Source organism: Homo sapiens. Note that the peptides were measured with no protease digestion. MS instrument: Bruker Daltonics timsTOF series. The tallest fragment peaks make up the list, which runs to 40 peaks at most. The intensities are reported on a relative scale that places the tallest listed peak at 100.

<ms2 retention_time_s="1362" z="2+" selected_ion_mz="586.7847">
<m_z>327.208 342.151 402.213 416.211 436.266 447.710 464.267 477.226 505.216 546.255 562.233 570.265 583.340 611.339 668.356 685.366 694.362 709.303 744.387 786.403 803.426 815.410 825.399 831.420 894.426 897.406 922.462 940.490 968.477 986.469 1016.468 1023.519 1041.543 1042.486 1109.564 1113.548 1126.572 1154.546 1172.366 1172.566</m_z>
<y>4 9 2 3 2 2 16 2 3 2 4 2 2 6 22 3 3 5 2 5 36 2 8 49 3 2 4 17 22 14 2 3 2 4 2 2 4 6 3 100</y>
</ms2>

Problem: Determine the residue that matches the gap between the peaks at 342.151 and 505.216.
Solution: A residue mass of 163.063, that of tyrosine (Y), matches the observed gap of 163.065.

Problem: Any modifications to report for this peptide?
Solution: No modifications to list.

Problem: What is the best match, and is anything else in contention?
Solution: RVAHFGYHW
Match confidence: near certain

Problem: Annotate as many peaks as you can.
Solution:
342.151	y2+
505.216	y3+
562.233	y4+
709.303	y5+
1016.468	y8+
327.208	b3+
464.267	b4+
611.339	b5+
668.356	b6+
831.420	b7+
416.211	b7++
968.477	b8+
583.340	a5+
803.426	a7+
940.490	a8+
1172.566	precursor+